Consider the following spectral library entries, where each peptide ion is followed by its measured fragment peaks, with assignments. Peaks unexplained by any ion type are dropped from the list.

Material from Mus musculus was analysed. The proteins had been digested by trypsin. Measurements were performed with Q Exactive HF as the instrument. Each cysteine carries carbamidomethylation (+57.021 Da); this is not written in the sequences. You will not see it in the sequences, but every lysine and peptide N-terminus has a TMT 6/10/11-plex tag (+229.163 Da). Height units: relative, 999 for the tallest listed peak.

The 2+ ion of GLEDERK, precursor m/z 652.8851
[112.087, 35](immonium R-NH3) [230.171, 999](cleaved tag) [259.197, 36](a1) [287.192, 139](b1) [372.281, 86](a2) [376.276, 562](y1) [400.276, 105](b2) [501.323, 55](a3)
[515.349, 55](y2-NH3) [529.319, 150](b3) [532.378, 149](y2) [643.876, 66](precursor-H2O²⁺) [644.350, 587](b4) [661.421, 500](y3) [745.395, 48](a5) [759.423, 58](y4-NH3)
[773.392, 99](b5) [776.448, 49](y4) [929.491, 78](b6)
Confidence: confident, 99%

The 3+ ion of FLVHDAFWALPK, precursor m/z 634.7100
[110.072, 537](immonium H) [120.081, 189](immonium F) [159.092, 147](immonium W) [230.171, 721](cleaved tag) [237.168, 35](y2²⁺) [253.094, 98](int HD) [363.729, 181](b4²⁺) [376.276, 410](y1)
[377.239, 128](b1) [421.243, 772](b5²⁺) [456.761, 304](b6²⁺) [462.328, 43](a2) [473.329, 778](y2) [490.324, 280](b2) [561.398, 43](a3) [586.414, 77](y3)
[589.392, 516](b3) [640.425, 999](y4-NH3) [657.454, 63](y4) [658.854, 44](b9²⁺) [841.479, 109](b5) [912.517, 38](b6)
Confidence: confident, 99%